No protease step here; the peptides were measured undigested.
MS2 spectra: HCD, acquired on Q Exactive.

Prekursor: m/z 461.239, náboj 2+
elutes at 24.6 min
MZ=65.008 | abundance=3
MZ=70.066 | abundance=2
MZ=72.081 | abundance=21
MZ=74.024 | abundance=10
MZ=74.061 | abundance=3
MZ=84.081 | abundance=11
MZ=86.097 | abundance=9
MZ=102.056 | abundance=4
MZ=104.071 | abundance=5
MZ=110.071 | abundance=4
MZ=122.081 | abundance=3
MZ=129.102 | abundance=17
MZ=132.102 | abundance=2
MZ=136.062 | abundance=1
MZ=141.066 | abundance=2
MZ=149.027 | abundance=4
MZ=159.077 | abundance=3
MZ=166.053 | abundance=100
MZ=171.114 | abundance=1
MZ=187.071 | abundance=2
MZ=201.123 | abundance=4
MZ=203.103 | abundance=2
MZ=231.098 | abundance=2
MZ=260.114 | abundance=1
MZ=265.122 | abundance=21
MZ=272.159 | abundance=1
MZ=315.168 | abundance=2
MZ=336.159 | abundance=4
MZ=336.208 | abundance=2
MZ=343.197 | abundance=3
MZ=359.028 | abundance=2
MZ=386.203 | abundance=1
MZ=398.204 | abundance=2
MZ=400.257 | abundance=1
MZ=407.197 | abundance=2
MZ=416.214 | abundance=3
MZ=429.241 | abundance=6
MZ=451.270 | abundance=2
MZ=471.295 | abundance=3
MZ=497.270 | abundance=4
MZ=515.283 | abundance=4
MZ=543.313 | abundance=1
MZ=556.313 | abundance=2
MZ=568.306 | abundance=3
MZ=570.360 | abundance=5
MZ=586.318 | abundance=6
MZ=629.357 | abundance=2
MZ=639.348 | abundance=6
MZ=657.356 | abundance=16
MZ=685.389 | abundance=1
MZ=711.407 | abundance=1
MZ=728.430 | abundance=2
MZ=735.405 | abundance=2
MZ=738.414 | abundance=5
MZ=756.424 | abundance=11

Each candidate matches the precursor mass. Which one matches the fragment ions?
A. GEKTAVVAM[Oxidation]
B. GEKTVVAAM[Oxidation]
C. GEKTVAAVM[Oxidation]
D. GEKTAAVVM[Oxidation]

C = GEKTVAAVM[Oxidation].

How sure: very high, 99%
Identified fragments: y1 166.05; y2 265.12; V immonium 72.08; b7 657.36; K-NH3 immonium 84.08; b8 756.42; b6 586.32; precursor-CH4SO++ 429.24; b7-H2O 639.35; b8-H2O 738.41; y2-CH4SO 201.12; y3 336.16; b5 515.28; b5-H2O 497.27; E immonium 102.06; a2 159.08; b4 416.21; y4-CH4SO 343.20; b6-H2O 568.31; T immonium 74.06; b2 187.07; b4-H2O 398.20; y7 735.41; a8 728.43; y4 407.20; b3 315.17; y6-CH4SO 543.31; int KTVA 400.26; y3-CH4SO 272.16; int VA 171.11